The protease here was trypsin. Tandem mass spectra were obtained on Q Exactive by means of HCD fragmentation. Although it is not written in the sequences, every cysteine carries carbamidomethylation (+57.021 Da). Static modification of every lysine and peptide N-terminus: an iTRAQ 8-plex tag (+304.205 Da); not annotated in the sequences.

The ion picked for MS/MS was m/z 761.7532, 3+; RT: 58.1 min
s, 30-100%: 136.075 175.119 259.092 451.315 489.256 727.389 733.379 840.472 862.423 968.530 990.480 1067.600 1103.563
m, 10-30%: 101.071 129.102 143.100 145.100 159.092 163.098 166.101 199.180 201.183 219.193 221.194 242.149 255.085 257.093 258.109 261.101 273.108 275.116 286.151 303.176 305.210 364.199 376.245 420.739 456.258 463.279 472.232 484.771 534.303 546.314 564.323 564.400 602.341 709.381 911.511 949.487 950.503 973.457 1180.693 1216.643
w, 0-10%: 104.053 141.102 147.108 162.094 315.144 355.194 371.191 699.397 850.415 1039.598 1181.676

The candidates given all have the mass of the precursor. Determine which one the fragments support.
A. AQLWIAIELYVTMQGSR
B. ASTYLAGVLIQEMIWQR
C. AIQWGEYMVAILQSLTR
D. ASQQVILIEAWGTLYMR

Which one? B, ASTYLAGVLIQEMIWQR.

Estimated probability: 0.99
Fragment annotation: 175.119 (y1) | 303.176 (y2) | 489.256 (y3) | 602.341 (y4) | 733.379 (y5) | 862.423 (y6) | 990.480 (y7) | 1103.563 (y8) | 1216.643 (y9) | 376.245 (b1) | 463.279 (b2) | 564.323 (b3) | 727.389 (b4) | 840.472 (b5) | 911.511 (b6) | 968.530 (b7) | 1067.600 (b8) | 1180.693 (b9) | 286.151 (y2-NH3) | 472.232 (y3-NH3) | 973.457 (y7-NH3) | 546.314 (b3-H2O) | 709.381 (b4-H2O) | 699.397 (a4) | 242.149 (int IQ) | 258.109 (int QE) | 315.144 (int WQ) | 371.191 (int IQE) | 101.071 (imm. Q) | 104.053 (imm. M) | 136.075 (imm. Y) | 159.092 (imm. W) | 305.210 (whole tag)